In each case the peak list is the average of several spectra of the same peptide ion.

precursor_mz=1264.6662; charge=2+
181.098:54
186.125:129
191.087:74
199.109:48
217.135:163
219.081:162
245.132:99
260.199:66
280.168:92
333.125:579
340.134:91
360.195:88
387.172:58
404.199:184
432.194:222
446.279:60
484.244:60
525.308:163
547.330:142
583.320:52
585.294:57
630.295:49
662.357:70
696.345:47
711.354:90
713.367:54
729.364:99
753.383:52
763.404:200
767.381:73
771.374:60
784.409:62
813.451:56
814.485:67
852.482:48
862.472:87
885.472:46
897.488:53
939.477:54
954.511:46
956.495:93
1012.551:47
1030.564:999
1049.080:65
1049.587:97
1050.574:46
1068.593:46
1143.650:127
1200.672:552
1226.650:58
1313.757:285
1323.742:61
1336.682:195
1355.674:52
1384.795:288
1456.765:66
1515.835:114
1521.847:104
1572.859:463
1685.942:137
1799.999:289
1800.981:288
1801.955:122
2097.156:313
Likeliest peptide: SMNVPTVNLGMALGLPAVTDTWIK
Match confidence: 99%
Monoisotopic mass: 2527.3179 Da | Share of listed intensity explained: 76% | Bond coverage: 19 of 23
Assignments: int PT-H2O = 181.098 | a2+ = 191.087 | int PT = 199.109 | b2+ = 219.081 | y2+ = 260.199 | b3+ = 333.125 | a4+ = 404.199 | b4+ = 432.194 | y3+ = 446.279 | int PAVTD = 484.244 | int PTVNL = 525.308 | y4+ = 547.330 | int PAVTDT = 585.294 | b6+ = 630.295 | y5+ = 662.357 | b7-H2O+ = 711.354 | b7+ = 729.364 | y6+ = 763.404 | y7+ = 862.472 | b9+ = 956.495 | y9-H2O+ = 1012.551 | y9+ = 1030.564 | y20++ = 1049.080 | y20++ 13C = 1049.587 | y10+ = 1143.650 | y11+ = 1200.672 | y12+ = 1313.757 | y13+ = 1384.795 | y14+ = 1515.835 | y15+ = 1572.859 | y16+ = 1685.942 | y17+ = 1799.999 | y17+ 13C = 1800.981 | y17+ 13C2 = 1801.955 | y20+ = 2097.156

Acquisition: The sample was prepared from Escherichia coli. Frag. method: HCD.